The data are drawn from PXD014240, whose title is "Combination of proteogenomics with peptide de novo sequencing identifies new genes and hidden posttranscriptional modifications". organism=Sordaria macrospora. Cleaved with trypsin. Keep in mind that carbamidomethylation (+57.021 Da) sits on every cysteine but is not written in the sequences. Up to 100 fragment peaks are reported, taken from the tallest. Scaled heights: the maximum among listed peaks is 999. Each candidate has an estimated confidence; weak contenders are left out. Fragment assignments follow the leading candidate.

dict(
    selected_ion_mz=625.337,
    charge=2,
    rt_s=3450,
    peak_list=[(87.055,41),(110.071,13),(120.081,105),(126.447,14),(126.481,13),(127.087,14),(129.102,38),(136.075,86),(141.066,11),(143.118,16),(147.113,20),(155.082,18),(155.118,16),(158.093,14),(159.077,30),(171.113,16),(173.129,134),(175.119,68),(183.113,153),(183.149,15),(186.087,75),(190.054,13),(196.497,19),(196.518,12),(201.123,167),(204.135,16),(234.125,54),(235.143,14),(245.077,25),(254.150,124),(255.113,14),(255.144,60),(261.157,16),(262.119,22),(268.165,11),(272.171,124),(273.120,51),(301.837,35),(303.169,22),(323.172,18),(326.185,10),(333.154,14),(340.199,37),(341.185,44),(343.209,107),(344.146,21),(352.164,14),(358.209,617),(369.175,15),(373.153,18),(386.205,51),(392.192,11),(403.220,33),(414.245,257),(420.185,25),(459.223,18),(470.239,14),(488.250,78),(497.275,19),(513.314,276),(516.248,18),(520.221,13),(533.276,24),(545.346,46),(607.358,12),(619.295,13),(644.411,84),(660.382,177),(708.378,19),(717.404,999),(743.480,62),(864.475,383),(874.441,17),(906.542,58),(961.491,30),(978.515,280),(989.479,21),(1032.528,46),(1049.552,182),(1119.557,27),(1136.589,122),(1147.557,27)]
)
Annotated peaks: immonium N = 87.06, immonium F = 120.08, int SA-H2O = 141.07, int VA-CO = 143.12, y1-NH3 = 158.09, int SA = 159.08, int VA = 171.11, a2 = 173.13, y1 = 175.12, b2-H2O = 183.11, int AN = 186.09, b2 = 201.12, int NF-CO = 234.13, b3-H2O = 254.15, y2-NH3 = 255.14, int NF = 262.12, y2 = 272.17, int SAN = 273.12, y3-NH3 = 326.19, int ANF = 333.15, y3 = 343.21, int FGF = 352.16, a4 = 358.21, b4-NH3 = 369.18, b4 = 386.21, y4 = 414.25, int SANF = 420.19, y5 = 513.31, b5-NH3 = 516.25, b5 = 533.28, y6 = 660.38, y7 = 717.40, y8 = 864.48, b10 = 978.52, y10-NH3 = 1032.53, y10 = 1049.55, y11-NH3 = 1119.56, y11 = 1136.59
Sequence: LSANFGFVAAPR (99%)
Calculated monoisotopic mass: 1248.6615 Da
Share of listed intensity explained: 81%
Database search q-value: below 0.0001
Source protein: 3'(2'),5'-bisphosphate nucleotidase (SMACR_04112, A0A8S8ZIN2)
Location: 356-367
Measured neutral mass: 1248.659 Da
Residues the ladder does not order: A3-N4